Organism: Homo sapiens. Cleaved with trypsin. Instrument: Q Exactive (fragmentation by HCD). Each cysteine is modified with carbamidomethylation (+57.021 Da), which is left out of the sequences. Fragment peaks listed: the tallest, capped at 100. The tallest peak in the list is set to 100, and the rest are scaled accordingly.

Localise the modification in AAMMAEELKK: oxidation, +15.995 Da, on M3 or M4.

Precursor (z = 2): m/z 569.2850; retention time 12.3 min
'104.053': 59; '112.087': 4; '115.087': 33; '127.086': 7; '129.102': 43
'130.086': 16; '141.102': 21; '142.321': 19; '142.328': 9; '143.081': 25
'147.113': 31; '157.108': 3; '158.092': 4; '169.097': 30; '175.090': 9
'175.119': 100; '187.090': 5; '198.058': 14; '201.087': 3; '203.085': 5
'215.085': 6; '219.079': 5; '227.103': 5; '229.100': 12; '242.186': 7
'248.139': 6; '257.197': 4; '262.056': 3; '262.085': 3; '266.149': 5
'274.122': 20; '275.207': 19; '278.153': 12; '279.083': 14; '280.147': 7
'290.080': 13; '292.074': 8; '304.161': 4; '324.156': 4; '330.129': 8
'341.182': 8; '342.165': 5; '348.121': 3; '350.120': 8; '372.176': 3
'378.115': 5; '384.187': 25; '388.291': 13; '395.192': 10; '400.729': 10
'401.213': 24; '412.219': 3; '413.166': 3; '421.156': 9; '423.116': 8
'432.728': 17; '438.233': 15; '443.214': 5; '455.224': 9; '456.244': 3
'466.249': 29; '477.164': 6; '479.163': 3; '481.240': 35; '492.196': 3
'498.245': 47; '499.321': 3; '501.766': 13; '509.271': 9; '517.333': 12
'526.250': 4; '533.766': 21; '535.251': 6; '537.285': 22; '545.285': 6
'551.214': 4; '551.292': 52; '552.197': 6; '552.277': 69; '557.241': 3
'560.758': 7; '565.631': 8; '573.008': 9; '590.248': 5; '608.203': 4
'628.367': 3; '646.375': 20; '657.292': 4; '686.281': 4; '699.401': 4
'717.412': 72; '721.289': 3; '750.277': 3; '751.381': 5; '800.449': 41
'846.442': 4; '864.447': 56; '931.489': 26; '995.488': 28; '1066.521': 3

Site = M4; peptide = AAMM(ox)AEELKK. Ion evidence (b_3 at 274.122, y_7^2+ at 432.728 and y_7 at 864.447) fits M4, not M3.

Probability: 0.99
What each peak is:
147.113 y_1 +K
275.207 y_2 +K
388.291 y_3 +L
517.333 y_4 +E
646.375 y_5 +E
717.412 y_6 +A
864.447 y_7 +M(ox)
432.728 y_7^2+
995.488 y_8 +M
498.245 y_8^2+
1066.521 y_9 +A
533.766 y_9^2+
143.081 b_2 +AA
274.122 b_3 +M
421.156 b_4 +M(ox)
492.196 b_5 +A
750.277 b_7 +EE
129.102 y_1-H2O
130.086 y_1-NH3
257.197 y_2-H2O
499.321 y_4-H2O
628.367 y_5-H2O
699.401 y_6-H2O
800.449 y_7-CH4SO
846.442 y_7-H2O
400.729 y_7-CH4SO^2+
931.489 y_8-CH4SO
466.249 y_8-CH4SO^2+
501.766 y_9-CH4SO^2+
557.241 b_6-CH4SO
686.281 b_7-CH4SO
115.087 a_2
537.285 p-CH4SO^2+
330.129 internal AEE
348.121 internal M(ox)AE
350.120 internal AMM(ox)
372.176 internal EEL
443.214 internal AEEL
477.164 internal M(ox)AEE
479.163 internal MM(ox)AE
104.053 Imm-M